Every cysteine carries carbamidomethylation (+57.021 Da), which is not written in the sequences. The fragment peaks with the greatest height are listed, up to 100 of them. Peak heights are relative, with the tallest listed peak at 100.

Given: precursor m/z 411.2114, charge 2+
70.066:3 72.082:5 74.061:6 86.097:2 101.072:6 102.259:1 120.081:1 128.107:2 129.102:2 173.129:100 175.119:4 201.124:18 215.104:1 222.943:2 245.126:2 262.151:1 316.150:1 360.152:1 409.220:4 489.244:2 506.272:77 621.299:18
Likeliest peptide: TVDPFSR
Assignment confidence: 0.99
Molecular formula: C36H56N10O12; Monoisotopic mass: 820.4079 Da; Explained intensity: 94%; Backbone bonds with an ion: 5 of 6; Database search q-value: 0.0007; Taxon: Verticillium dahliae; Observed mass: 820.408 Da; Residues the ladder does not order: T1-V2
Fragment assignments:
175.119 y1
262.151 y2
409.220 y3
506.272 y4
621.299 y5
201.124 b2
316.150 b3
245.126 y2-NH3
489.244 y4-NH3
74.061 a1
173.129 a2
215.104 int. VD
70.066 imm. P
72.082 imm. V
120.081 imm. F

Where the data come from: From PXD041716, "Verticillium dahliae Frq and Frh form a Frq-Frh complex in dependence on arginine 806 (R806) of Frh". The analysed material came from Verticillium dahliae JR2. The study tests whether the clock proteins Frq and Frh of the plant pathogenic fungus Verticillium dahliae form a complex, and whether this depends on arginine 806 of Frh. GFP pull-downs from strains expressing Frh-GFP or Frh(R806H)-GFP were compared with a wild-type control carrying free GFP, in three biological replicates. Sample details: strain: JR2; material: mycelium; medium: simulated xylem medium; time: 2 days; extract: GFP pull-down eluate. The protein sample was treated with trypsin for digestion. Analysis was carried out on Q Exactive HF. Peaks come from MaxQuant's processed lists, in which most multiply charged fragments are given as 1+.